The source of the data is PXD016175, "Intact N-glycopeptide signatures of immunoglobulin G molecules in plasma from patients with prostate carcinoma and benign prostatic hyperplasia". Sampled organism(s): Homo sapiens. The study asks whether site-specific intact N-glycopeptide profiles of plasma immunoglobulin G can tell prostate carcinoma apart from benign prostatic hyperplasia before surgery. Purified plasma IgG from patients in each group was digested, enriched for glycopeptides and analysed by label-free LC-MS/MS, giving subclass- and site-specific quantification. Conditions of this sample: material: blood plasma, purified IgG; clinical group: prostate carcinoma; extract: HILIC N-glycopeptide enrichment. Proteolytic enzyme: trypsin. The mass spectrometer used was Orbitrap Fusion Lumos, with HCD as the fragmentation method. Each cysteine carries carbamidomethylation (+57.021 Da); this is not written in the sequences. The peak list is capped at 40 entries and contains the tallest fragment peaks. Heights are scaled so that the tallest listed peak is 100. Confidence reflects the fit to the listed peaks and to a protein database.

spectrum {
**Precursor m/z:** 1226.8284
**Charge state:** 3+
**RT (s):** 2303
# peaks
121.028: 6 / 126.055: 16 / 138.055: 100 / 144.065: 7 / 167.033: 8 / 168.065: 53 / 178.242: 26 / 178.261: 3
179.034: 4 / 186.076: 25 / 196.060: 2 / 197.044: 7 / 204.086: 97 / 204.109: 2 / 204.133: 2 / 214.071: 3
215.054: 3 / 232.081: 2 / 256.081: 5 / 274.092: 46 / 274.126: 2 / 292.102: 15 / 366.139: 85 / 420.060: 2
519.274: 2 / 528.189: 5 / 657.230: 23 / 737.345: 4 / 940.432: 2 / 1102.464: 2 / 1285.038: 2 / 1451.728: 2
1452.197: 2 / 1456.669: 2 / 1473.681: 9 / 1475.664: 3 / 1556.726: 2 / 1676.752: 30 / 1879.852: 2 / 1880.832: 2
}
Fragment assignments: 138.055 [HexNAc fragment oxonium] | 204.086 [HexNAc oxonium] | 366.139 [HexHexNAc oxonium] | 168.065 [HexNAc-2H2O oxonium] | 274.092 [NeuAc-H2O oxonium] | 1676.752 [Y1] | 186.076 [HexNAc-H2O oxonium] | 657.230 [HexHexNAcNeuAc oxonium] | 292.102 [NeuAc oxonium] | 1473.681 [Y0] | 144.065 [HexNAc fragment oxonium] | 528.189 [Hex2HexNAc oxonium] | 737.345 [y7] | 519.274 [y5] | 940.432 [Y2^2] | 204.133 [y2] | 1879.852 [Y2]
Suggested sequence: GAFISN(HexNAc4Hex5NeuAc2)FSMTVDGK
Reliability: highly likely, 90%
Calculated mass: 3677.4694 Da; Matched intensity: 82%; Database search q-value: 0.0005; Protein: Inter-alpha-trypsin inhibitor heavy chain H2 (ITIH2, P19823); Order not fixed by the main ion series: G1-F7, S8-M9, T10-D12, G13-K14